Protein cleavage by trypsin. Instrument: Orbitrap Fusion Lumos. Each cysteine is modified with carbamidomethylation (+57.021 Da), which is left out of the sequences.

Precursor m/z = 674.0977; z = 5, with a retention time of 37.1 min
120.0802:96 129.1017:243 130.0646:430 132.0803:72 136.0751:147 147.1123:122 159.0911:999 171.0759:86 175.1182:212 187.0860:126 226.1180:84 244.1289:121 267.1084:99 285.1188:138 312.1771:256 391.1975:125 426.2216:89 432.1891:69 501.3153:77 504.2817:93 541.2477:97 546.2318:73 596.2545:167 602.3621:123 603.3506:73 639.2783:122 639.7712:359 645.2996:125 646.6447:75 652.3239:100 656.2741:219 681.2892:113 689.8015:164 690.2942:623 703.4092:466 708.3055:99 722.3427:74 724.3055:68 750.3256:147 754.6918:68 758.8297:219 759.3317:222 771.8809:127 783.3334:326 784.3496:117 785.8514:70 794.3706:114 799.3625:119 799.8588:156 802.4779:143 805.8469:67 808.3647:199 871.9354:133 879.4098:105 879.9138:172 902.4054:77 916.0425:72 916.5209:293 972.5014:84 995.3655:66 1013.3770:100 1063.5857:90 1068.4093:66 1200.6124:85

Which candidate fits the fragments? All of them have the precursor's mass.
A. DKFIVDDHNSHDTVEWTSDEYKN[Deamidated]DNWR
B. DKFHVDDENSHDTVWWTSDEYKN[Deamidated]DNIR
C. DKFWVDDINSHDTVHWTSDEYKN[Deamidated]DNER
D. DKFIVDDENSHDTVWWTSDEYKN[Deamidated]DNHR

D: DKFIVDDENSHDTVWWTSDEYKN[Deamidated]DNHR. Tally of matched b and y ions: 5 for A, 3 for B, 4 for C and 16 for D.

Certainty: secure
Identified fragments: 175.1182: y1, 312.1771: y2, 426.2216: y3, 541.2477: y4, 656.2741: y5, 596.2545: y9^2, 639.7712: y10^2, 690.2942: y11^2, 783.3334: y12^2, 244.1289: b2, 391.1975: b3, 504.2817: b4, 603.3506: b5, 708.3055: b12^2, 758.8297: b13^2, 808.3647: b14^2, 681.2892: y11-H2O^2, 226.1180: b2-H2O, 799.3625: b14-H2O^2, 799.8588: b14-NH3^2, 120.0802: immonium F, 136.0751: immonium Y, 159.0911: immonium W, 759.3317: b13^2 isotope